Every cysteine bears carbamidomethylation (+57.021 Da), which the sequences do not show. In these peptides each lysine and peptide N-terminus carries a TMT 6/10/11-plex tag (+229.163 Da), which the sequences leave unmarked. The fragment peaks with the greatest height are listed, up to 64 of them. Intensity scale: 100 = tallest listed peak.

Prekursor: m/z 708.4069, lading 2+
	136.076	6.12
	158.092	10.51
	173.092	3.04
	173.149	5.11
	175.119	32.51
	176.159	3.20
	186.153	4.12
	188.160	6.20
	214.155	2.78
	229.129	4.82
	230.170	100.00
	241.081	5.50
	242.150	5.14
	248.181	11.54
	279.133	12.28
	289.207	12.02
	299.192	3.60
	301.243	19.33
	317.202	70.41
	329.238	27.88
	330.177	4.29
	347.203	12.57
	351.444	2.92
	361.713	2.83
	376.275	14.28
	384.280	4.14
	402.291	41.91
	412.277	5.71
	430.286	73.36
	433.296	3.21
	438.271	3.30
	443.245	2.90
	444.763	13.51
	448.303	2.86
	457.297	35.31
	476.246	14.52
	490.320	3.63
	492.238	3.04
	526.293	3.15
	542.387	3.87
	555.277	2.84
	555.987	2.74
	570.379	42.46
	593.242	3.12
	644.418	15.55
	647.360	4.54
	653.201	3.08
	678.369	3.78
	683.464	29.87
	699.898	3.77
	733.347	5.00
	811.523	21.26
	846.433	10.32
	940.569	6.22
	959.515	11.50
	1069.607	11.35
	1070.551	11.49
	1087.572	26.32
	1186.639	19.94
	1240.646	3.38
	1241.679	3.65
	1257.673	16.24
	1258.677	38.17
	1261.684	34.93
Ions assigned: 175.12 y1 +R | 347.20 y3 +TA | 476.25 y4 +E | 733.35 y6 +QE | 846.43 y7 +L | 959.52 y8 +L | 1087.57 y9 +Q | 329.24 b1 +V | 457.30 b2 +Q | 570.38 b3 +L | 683.46 b4 +L | 811.52 b5 +Q | 940.57 b6 +E | 1069.61 b7 +E | 158.09 y1-NH3 | 229.13 y2-NH3 | 330.18 y3-NH3 | 1070.55 y9-NH3 | 301.24 a1 | 542.39 a3 | 699.90 precursor-NH3++ | 230.17 intact tag
Best hit: VQLLQEETAR (99%)
Mods: only the fixed ones
Chemical formula: C58[13C]4H107N16[15N]O20
Monoisotopic mass: 1414.7983 Da
Bonds covered: 8 of 9
Source protein: Progesterone-induced-blocking factor 1 (PIBF1, Q8WXW3)
Residues whose order the peaks leave open: T8-A9

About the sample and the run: This one is from Homo sapiens. Sample conditions: material: lung tissue; clinical group: never-smoker lung adenocarcinoma without EGFR or ALK alteration; extract: tryptic peptides, high-pH reversed-phase fraction, global proteome; fraction: 12. Enzymatic digestion was performed using trypsin. Instrument used: Q Exactive. Fragmentation used: HCD.